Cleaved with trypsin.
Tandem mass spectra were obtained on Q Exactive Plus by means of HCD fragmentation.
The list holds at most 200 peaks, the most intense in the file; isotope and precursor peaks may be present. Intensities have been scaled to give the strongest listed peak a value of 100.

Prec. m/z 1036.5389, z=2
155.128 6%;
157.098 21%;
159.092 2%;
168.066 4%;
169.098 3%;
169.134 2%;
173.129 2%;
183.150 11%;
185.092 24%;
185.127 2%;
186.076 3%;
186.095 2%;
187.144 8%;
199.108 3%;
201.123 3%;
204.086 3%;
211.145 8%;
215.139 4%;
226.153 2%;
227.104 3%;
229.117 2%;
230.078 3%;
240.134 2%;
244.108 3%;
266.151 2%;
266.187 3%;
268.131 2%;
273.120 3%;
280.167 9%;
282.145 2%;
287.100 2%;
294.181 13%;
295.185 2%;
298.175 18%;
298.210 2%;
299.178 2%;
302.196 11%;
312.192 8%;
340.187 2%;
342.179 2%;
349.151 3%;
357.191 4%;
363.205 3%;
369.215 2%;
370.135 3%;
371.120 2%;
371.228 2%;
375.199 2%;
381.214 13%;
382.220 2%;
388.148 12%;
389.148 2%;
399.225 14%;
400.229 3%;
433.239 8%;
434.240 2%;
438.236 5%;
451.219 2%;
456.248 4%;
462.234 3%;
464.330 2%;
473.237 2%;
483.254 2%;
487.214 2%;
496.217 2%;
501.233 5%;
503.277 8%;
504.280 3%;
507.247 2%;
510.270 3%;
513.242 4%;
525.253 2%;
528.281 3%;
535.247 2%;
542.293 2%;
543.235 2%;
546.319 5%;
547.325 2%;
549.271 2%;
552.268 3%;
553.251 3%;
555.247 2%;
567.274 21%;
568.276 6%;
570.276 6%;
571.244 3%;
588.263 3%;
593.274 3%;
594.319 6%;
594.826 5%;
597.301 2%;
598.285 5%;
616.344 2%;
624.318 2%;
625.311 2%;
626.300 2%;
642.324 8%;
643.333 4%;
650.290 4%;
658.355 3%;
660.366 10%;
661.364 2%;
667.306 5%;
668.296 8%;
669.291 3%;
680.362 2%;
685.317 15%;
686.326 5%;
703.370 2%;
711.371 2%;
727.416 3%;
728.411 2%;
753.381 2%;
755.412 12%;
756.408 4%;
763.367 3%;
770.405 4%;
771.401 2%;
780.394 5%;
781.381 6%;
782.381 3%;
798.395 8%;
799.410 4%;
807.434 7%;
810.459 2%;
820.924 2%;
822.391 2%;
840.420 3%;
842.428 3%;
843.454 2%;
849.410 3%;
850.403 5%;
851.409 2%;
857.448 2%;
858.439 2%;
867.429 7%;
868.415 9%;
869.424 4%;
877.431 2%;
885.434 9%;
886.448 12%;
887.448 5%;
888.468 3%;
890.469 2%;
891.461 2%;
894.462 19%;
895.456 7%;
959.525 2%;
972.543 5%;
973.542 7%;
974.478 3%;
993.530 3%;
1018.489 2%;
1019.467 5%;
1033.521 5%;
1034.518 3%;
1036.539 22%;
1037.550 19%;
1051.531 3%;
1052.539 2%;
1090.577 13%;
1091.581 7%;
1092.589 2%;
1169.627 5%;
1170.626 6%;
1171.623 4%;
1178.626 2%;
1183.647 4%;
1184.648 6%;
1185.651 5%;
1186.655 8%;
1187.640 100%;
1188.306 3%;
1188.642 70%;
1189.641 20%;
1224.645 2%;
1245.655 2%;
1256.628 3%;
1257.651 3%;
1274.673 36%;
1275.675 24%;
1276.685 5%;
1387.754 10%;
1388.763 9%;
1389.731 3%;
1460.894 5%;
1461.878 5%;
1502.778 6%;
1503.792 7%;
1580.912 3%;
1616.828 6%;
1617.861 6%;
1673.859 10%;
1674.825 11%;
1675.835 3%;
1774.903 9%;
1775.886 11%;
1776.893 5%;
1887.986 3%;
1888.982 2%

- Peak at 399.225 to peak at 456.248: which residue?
  Observed 57.023, residue mass 57.021, matched to glycine (G).

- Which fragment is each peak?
  155.128 [y1] | 157.098 [a2] | 173.129 [int. LS-CO] | 183.150 [int. PI-CO] | 185.092 [b2] | 186.095 [b2+i] | 187.144 [int. IT-CO] | 201.123 [int. LS] | 211.145 [int. PI] | 215.139 [int. IT] | 229.117 [int. DL] | 230.078 [int. ND] | 273.120 [int. TGN] | 280.167 [b3-H2O] | 282.145 [int. SPP] | 287.100 [int. GND] | 294.181 [int. PPV] | 295.185 [int. PPV+i] | 298.175 [b3] | 299.178 [b3+i] | 302.196 [y2] | 312.192 [int. PIT] | 349.151 [int. SFN] | 369.215 [int. PITG] | 371.228 [a4] | 381.214 [b4-H2O] | 382.220 [b4-H2O+i] | 388.148 [int. TGND] | 389.148 [int. TGND+i] | 399.225 [b4] | 400.229 [b4+i] | 433.239 [y3] | 434.240 [y3+i] | 438.236 [b5-H2O] | 456.248 [b5] | 462.234 [int. SFNL] | 483.254 [int. PITGN] | 528.281 [int. PPVSF] | 546.319 [y4] | 547.325 [y4+i] | 594.319 [y10²⁺] | 598.285 [int. PITGND] | 642.324 [int. PPVSFN] | 643.333 [int. PPVSFN+i] | 658.355 [int. PVSFNL] | 660.366 [y5] | 661.364 [y5+i] | 667.306 [b7-H2O] | 668.296 [b7-NH3] | 685.317 [b7] | 686.326 [b7+i] | 770.405 [a8] | 771.401 [a8+i] | 780.394 [b8-H2O] | 781.381 [b8-NH3] | 782.381 [b8-NH3+i] | 798.395 [b8] | 807.434 [y6] | 867.429 [b9-H2O] | 868.415 [b9-NH3] | 869.424 [b9-NH3+i] | 877.431 [y7-NH3] | 885.434 [b9] | 894.462 [y7] | 993.530 [y8] | 1036.539 [precursor²⁺] | 1090.577 [y9] | 1091.581 [y9+i] | 1092.589 [y9+2i] | 1169.627 [y10-H2O] | 1170.626 [y10-NH3] | 1171.623 [y10-NH3+i] | 1178.626 [b12] | 1187.640 [y10] | 1188.642 [y10+i] | 1189.641 [y10+2i] | 1257.651 [y11-NH3] | 1274.673 [y11] | 1275.675 [y11+i] | 1276.685 [y11+2i] | 1387.754 [y12] | 1388.763 [y12+i] | 1502.778 [y13] | 1503.792 [y13+i] | 1616.828 [y14] | 1673.859 [y15] | 1774.903 [y16] | 1887.986 [y17] | 1888.982 [y17+i]

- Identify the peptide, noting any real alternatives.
  1. SPITGNDLSPPVSFNLMFK[Label:13C(6)15N(2)], very high, 99%